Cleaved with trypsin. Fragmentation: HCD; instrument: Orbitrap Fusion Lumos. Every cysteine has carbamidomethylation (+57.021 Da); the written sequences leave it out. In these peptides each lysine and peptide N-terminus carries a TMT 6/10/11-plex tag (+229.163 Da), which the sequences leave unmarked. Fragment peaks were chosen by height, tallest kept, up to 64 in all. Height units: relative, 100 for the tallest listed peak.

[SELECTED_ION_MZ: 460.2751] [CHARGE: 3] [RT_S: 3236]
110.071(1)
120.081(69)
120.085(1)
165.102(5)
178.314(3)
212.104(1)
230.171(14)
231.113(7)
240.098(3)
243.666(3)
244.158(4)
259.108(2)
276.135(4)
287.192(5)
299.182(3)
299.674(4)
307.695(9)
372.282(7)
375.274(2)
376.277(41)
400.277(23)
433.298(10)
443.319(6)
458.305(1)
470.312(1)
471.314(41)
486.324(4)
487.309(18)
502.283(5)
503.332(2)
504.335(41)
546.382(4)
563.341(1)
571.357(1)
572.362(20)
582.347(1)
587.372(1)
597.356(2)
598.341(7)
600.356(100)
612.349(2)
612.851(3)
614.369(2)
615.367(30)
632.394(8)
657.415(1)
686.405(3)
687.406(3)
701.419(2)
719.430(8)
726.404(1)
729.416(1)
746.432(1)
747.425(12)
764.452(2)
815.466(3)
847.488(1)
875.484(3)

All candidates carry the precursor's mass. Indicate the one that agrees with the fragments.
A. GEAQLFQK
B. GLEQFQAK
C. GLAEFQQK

(C)

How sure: 0.99
Fragment annotation: 120.081 [F immonium] | 230.171 [cleaved tag] | 244.158 [y2-NH3 2+] | 276.135 [int(FQ)] | 287.192 [b1] | 372.282 [a2] | 376.277 [y1] | 400.277 [b2] | 443.319 [a3] | 471.314 [b3] | 486.324 [y2-H2O] | 487.309 [y2-NH3] | 504.335 [y2] | 572.362 [a4] | 582.347 [b4-H2O] | 600.356 [b4] | 615.367 [y3-NH3] | 632.394 [y3] | 719.430 [a5] | 729.416 [b5-H2O] | 747.425 [b5] | 847.488 [a6] | 875.484 [b6]